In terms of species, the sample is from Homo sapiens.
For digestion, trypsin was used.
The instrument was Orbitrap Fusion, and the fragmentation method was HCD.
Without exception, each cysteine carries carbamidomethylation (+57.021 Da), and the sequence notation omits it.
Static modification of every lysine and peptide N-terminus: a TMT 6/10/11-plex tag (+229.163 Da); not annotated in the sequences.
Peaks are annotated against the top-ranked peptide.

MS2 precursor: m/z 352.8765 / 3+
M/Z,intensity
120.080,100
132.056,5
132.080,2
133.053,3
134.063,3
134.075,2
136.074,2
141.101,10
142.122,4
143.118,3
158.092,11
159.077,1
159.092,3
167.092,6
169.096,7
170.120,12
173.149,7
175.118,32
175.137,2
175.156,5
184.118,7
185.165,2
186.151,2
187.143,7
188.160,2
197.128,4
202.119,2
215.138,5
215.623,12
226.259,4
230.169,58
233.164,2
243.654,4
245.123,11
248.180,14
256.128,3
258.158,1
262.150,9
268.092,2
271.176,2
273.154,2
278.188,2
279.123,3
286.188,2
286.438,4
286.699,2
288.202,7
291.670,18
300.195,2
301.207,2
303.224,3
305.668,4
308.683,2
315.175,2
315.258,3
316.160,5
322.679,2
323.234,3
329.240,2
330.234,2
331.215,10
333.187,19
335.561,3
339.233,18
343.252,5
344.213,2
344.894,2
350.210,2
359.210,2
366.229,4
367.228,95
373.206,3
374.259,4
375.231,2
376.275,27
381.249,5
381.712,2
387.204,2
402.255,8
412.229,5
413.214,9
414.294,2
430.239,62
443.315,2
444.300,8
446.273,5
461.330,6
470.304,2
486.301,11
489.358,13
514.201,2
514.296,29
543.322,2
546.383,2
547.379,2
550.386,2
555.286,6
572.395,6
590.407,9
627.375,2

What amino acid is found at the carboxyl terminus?
Arginine, R.

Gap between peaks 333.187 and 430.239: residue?
The spacing comes out at 97.052. That corresponds to proline (P), residue mass 97.053.

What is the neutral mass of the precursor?
Taking the proton mass 1.00728 off the m/z and then multiplying by 3 gives 1055.608 Da.

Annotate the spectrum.
175.12 (y1 +R), 262.15 (y2 +S), 333.19 (y3 +A), 430.24 (y4 +P), 215.62 (y4++), 543.32 (y5 +L), 367.23 (b1 +H), 184.12 (b1++), 514.30 (b2 +F), 627.38 (b3 +L), 158.09 (y1-NH3), 245.12 (y2-NH3), 315.18 (y3-H2O), 316.16 (y3-NH3), 412.23 (y4-H2O), 413.21 (y4-NH3), 339.23 (a1), 486.30 (a2), 141.10 (int. PA-CO), 159.08 (int. AS), 169.10 (int. PA), 256.13 (int. PAS), 120.08 (Imm-F), 230.17 (intact tag)

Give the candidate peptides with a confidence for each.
{"HFLPASR": 0.99}

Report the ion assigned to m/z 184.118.
Ion b1++ is the peak at m/z 184.118: the first residue (H), charge 2+.

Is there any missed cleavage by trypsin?
No.